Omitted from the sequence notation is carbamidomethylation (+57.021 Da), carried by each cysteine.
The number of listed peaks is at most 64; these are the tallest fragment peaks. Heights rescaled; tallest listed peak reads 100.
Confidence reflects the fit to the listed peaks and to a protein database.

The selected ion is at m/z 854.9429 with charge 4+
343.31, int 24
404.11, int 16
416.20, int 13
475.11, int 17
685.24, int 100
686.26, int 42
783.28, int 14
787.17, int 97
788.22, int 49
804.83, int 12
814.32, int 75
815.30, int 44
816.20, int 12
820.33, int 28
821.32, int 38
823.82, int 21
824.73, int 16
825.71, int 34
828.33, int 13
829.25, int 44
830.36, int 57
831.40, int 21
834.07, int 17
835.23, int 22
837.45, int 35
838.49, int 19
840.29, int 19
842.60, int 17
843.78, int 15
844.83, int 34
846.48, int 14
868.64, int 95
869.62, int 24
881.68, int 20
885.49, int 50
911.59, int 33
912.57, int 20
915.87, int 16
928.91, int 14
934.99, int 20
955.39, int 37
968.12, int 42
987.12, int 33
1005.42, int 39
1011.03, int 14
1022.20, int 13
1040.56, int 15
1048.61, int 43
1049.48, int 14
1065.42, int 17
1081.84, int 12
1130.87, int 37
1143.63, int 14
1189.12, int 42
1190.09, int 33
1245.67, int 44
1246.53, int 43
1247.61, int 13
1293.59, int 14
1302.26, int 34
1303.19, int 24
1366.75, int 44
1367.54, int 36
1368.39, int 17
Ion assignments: no ion series assigned
Shortlist: no confident match
Observed mass: 3415.742 Da

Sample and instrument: Protease: trypsin. Precursor fragmentation: CID. MS2 resolution: low (0.5 m/z tolerance).